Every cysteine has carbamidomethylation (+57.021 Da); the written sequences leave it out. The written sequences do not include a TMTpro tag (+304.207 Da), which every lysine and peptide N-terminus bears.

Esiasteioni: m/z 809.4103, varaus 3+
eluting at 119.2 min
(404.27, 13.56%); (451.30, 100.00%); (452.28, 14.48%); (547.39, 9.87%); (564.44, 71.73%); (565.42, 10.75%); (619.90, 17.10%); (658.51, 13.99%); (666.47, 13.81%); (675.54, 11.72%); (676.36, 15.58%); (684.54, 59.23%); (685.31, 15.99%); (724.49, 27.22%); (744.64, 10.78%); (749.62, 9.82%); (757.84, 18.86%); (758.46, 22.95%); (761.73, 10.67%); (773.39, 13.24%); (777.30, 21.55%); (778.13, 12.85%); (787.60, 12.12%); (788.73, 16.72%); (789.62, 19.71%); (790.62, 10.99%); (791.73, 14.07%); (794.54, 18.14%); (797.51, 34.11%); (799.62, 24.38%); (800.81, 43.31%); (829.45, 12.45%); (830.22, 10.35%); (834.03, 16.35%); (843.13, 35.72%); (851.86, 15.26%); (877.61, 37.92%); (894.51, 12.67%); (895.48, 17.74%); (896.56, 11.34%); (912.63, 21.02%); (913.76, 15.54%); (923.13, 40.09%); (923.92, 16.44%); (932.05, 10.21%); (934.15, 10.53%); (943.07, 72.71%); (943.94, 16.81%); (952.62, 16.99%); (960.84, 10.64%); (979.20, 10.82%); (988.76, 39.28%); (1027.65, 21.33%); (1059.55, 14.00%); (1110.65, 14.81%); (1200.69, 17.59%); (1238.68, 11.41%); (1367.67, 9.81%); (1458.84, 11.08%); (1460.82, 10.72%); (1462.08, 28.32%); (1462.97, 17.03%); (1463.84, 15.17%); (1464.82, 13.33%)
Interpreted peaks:
m/z 451.30: y1 +K
m/z 564.44: y2 +L
m/z 724.49: y3 +C
m/z 912.63: y5 +TS
m/z 1059.55: y6 +F
m/z 404.27: b1 +V
m/z 895.48: b6
m/z 1110.65: b8 +SQ
m/z 1238.68: b9 +Q
m/z 619.90: b9++
m/z 1367.67: b10 +E
m/z 684.54: b10++
m/z 851.86: b13++ +FTS
m/z 932.05: b14++ +C
m/z 988.76: b15++ +L
m/z 894.51: y5-H2O
m/z 675.54: b10-H2O++
m/z 799.62: b12-H2O++
m/z 843.13: b13-H2O++
m/z 923.13: b14-H2O++
m/z 794.54: b5 or y4-NH3
m/z 452.28: y1 13C
m/z 565.42: y2 13C
m/z 896.56: b6 13C
m/z 913.76: y5 13C
Candidate: VGSDMTSQQEFTSCLK (99%)
PTMs: only the fixed ones | Matched intensity: 47% | Protein: Peroxisomal biogenesis factor 19 (PEX19, P40855) | Residues the ladder does not order: G2-T6, S7-Q8, T12-S13

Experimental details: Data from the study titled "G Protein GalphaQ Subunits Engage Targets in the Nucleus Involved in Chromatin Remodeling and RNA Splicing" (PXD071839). Organism of origin: Homo sapiens. Sample conditions: strain: HEK293A; material: cells; extract: streptavidin pulldown of biotinylated proteins; multiplexed conditions: Galphaq(Q209L)-TurboID, Galphaq(wild type)-TurboID, TurboID-CaaX control. Digestion protease: trypsin. The mass spectrometer used was Orbitrap Fusion, with CID as the fragmentation method. MS2 resolution: low (0.5 m/z tolerance).